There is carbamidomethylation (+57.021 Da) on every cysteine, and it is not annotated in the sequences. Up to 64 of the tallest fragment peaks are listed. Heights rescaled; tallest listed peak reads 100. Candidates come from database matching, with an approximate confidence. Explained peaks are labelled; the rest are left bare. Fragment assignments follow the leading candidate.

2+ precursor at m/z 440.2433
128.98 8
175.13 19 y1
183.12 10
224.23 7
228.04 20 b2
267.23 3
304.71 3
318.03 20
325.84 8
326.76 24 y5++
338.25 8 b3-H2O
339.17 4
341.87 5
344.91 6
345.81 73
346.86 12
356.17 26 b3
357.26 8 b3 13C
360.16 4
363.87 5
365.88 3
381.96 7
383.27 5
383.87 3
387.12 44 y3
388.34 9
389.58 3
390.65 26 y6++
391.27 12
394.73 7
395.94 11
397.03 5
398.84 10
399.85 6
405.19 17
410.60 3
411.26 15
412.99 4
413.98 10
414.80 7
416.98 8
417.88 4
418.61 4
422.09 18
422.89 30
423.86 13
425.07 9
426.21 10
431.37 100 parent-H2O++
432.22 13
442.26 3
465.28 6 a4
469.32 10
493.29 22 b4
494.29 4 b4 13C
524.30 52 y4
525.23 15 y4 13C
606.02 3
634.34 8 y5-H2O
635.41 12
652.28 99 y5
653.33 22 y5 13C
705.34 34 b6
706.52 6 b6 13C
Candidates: {"VKQHPDR": "98%"}
Mods: none; Molecular formula: C37H62N14O11; Monoisotopic mass: 878.4722 Da; Protein: Probable M18 family aminopeptidase 2 (apeB, P9WHT1); Position in protein: 87-93; Organism: Mycobacterium tuberculosis; Neutral mass: 878.472 Da; Order taken from the database: P5-D6

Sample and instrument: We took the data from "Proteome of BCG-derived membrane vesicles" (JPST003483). Sampled organism(s): Mycobacterium tuberculosis variant bovis BCG. Experimental condition: strain: BCG; material: membrane vesicles; extract: SDS-PAGE in-gel tryptic digest. The proteins had been digested by trypsin. Acquired on LTQ Orbitrap Velos Pro. Low-resolution MS/MS; allow 0.5 m/z on fragment masses.